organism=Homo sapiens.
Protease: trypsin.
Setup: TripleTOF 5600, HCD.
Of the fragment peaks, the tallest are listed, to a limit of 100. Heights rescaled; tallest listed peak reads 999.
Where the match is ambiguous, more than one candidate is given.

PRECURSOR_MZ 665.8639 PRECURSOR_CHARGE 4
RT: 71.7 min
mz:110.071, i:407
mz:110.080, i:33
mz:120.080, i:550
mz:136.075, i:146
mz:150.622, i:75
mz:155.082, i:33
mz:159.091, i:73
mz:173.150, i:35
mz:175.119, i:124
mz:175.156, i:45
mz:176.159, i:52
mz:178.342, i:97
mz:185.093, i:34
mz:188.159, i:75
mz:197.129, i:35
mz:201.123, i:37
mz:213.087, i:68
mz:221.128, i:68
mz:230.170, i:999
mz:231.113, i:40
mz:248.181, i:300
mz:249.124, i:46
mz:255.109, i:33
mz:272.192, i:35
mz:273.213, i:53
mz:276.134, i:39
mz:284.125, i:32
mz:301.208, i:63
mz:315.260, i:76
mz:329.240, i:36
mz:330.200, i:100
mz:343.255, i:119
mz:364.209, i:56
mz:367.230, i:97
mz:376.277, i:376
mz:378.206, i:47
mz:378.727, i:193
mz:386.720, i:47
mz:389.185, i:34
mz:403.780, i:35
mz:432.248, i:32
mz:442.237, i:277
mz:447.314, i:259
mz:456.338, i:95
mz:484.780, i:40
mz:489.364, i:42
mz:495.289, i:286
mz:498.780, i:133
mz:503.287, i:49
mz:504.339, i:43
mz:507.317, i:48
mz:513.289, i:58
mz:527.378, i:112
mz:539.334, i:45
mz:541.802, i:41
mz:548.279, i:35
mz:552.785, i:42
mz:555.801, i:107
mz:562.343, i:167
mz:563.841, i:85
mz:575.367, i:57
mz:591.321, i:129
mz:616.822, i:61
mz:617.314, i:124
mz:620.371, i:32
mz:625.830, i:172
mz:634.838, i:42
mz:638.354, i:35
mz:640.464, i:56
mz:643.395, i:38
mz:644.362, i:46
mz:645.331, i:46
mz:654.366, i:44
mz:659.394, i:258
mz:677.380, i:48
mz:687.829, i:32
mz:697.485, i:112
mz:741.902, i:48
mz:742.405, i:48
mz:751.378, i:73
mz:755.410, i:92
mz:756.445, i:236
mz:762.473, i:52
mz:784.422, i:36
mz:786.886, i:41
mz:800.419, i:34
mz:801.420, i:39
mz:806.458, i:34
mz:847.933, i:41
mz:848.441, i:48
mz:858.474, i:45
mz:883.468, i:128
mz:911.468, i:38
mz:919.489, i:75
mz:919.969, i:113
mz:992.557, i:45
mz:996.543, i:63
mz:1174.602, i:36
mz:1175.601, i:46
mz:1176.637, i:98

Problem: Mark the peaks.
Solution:
376.277 → y1 +K[+229.1629]
447.314 → y2 +A
562.343 → y3 +D
659.394 → y4 +P
330.200 → y4++
756.445 → y5 +P
378.727 → y5++
367.230 → b1 +[+229.1629]-H
495.289 → b2 +Q
755.410 → b4 +PY
378.206 → b4++
883.468 → b5 +Q
442.237 → b5++
996.543 → b6 +L
498.780 → b6++
555.801 → b7++ +N
591.321 → b8++ +A
634.838 → b9++ +S
625.830 → b9-H2O++
185.093 → int PD-CO
201.123 → int SL
213.087 → int PD
221.128 → int FT-CO
231.113 → int FT-H2O
249.124 → int FT
276.134 → int FQ
284.125 → int PDA
389.185 → int QPY
110.071 → immonium H
120.080 → immonium F
136.075 → immonium Y
230.170 → whole tag

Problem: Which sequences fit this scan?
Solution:
* [+229.1629]-HQPYQLNASLFTFQPPDAK[+229.1629]	99%

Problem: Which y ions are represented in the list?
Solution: y1, y2, y3, y4 and y5.

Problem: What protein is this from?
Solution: Synaptopodin-2 (SYNPO2, Q9UMS6), residues 967 to 985.

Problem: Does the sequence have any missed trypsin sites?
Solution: It has none.